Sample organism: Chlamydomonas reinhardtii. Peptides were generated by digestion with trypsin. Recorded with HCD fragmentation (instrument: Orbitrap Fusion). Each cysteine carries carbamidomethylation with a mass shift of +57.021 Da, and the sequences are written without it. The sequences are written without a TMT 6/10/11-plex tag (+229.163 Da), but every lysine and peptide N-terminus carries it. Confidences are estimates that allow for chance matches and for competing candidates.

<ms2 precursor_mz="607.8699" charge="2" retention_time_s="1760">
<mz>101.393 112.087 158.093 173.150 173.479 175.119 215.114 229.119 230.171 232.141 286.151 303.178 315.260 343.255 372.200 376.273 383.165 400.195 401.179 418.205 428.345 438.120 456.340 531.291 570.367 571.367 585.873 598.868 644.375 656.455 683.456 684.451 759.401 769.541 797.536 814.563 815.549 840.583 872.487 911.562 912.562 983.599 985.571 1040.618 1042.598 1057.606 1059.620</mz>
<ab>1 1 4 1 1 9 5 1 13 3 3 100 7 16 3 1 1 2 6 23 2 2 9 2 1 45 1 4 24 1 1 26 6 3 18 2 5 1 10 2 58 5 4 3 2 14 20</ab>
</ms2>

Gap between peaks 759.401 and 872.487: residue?
Gap: 113.086 | Match: leucine or isoleucine (L/I) | Residue mass: 113.084

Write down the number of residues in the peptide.
The peptide is 9 residues long.

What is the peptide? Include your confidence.
LIDLIN(+0.98)AGR
Confidence: very high

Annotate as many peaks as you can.
303.178 -> y3 | 912.562 -> b6 | 571.367 -> b3 | 684.451 -> b4 | 644.375 -> y6 | 418.205 -> y4 | 797.536 -> b5 | 343.255 -> b1 | 230.171 -> tag ion | 872.487 -> y8 | 175.119 -> y1 | 456.340 -> b2 | 315.260 -> a1 | 759.401 -> y7 | 401.179 -> y4-NH3 | 215.114 -> y2-NH3 | 983.599 -> b7 | 598.868 -> precursor-H2O++ | 158.093 -> y1-NH3 | 286.151 -> y3-NH3 | 1040.618 -> b8 | 232.141 -> y2 | 769.541 -> a5 | 400.195 -> y4-H2O | 531.291 -> y5 | 428.345 -> a2 | 112.087 -> Imm-R-NH3 | 656.455 -> a4 | 229.119 -> ID internal